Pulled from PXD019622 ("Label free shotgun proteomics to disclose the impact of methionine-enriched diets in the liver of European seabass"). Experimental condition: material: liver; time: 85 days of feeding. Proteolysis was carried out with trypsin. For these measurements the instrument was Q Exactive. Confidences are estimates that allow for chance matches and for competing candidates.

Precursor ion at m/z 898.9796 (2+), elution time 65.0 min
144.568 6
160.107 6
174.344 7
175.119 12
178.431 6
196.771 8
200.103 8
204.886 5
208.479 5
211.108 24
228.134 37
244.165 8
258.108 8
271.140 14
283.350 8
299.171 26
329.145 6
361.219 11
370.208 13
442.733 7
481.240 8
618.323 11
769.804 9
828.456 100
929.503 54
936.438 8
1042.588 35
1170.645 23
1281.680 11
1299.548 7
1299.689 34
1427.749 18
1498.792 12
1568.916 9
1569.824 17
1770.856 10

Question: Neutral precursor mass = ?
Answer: From (m/z − 1.00728) × 2 we get 1795.945 Da.

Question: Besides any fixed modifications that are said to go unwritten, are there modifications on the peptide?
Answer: No reportable modification.

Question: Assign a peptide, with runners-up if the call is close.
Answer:
  VQAAQEQLTPLQESVR	near certain

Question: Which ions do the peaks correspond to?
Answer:
- y1, 175.119
- y3, 361.219
- y5, 618.323
- y7, 828.456
- y8, 929.503
- y9, 1042.588
- y10, 1170.645
- y11, 1299.689
- y12, 1427.749
- y13, 1498.792
- y14, 1569.824
- b2, 228.134
- b3, 299.171
- b4, 370.208
- y11-H2O, 1281.680
- b2-NH3, 211.108
- b5-NH3, 481.240
- internal-QA, 200.103
- internal-QE, 258.108
- internal-QAA, 271.140
- internal-AQE, 329.145

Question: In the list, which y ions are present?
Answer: y1, y3, y5, y7, y8, y9, y10, y11, y12, y13 and y14.

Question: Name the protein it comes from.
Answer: Epidermal growth factor receptor pathway substrate 15 (A0A8C4IVS3), residues 501 to 516; it is shared, with other genes numbering 2.

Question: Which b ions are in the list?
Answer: b2, b3 and b4.

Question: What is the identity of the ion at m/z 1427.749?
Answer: Peak at m/z 1427.749, assigned y12: the last 12 residues (QEQLTPLQESVR), charge 1+.